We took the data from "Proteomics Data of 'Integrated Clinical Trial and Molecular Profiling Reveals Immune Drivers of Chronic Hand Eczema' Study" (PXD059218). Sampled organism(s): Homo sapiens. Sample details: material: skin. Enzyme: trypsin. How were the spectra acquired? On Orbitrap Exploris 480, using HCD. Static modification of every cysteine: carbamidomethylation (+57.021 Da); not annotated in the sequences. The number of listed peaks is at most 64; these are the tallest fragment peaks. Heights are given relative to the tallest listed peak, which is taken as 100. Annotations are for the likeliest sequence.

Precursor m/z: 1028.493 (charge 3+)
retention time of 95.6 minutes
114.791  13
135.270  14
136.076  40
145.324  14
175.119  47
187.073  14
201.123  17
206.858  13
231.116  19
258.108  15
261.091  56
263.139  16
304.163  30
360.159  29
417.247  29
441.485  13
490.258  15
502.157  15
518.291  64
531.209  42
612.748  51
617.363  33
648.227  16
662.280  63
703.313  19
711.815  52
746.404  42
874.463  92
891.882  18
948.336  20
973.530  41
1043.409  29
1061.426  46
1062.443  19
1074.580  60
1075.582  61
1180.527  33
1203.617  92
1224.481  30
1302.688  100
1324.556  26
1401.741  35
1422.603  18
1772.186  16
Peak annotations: 175.119: y1, 304.163: y2, 417.247: y3, 518.291: y4, 617.363: y5, 746.404: y6, 874.463: y7, 973.530: y8, 1074.580: y9, 1203.617: y10, 1302.688: y11, 1401.741: y12, 648.227: b5, 948.336: b8, 1061.426: b9, 1224.481: b10, 1422.603: b12, 502.157: b4-H2O, 1043.409: b9-H2O, 187.073: internal-GE, 201.123: internal-TV, 231.116: internal-VM, 258.108: internal-QE, 261.091: internal-ME, 263.139: internal-YV, 360.159: internal-VME, 136.076: imm(Y), 1075.582: y9 13C
Rank 1: EM(ox)QDQGENLYVVMEVVETVQEVTLER (high)
Mods: oxidation on M2
Monoisotopic mass: 3082.4475 Da
Matched intensity: 72%
Bond coverage: 17 of 25
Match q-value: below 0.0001
Protein match: Gasdermin-A (GSDMA, Q96QA5)
Position in protein: 142-167
Taxon: Homo sapiens
Order not fixed by the main ion series: E1-Q5, G6-N8, M13-E14